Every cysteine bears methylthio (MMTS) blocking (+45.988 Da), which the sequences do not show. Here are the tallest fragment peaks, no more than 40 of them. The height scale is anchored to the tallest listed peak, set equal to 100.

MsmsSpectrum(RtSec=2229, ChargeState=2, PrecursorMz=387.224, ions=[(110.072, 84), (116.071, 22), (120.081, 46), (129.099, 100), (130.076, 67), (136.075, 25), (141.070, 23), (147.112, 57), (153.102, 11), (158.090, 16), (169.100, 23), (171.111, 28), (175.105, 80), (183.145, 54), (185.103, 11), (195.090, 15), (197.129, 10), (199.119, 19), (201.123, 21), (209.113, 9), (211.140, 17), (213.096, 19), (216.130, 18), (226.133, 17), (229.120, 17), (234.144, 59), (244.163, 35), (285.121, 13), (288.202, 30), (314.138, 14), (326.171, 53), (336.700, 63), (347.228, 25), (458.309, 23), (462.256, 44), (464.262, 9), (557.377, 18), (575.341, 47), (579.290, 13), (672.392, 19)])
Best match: TPIDISK
Confidence: possible
Next best: TPLDISK (possible)
Observed mass: 772.433 Da
Assignments for the leading candidate: 147.112 y1; 171.111 a2; 234.144 y2; 326.171 internal-PID; 336.700 y6^2+; 347.228 y3; 462.256 y4; 575.341 y5; 672.392 y6

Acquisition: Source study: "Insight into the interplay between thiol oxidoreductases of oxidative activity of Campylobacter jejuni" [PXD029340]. This one is from Campylobacter jejuni subsp. jejuni 81116. Conditions of this sample: strain: 81116; genome: CP000814; material: cells; extract: periplasmic proteins (osmotic shock, TCA precipitation); medium: BHI with 5% fetal bovine serum; time: 16-18 h; setting: microaerobic, 37 °C. Protein cleavage by trypsin. Instrument: Q Exactive.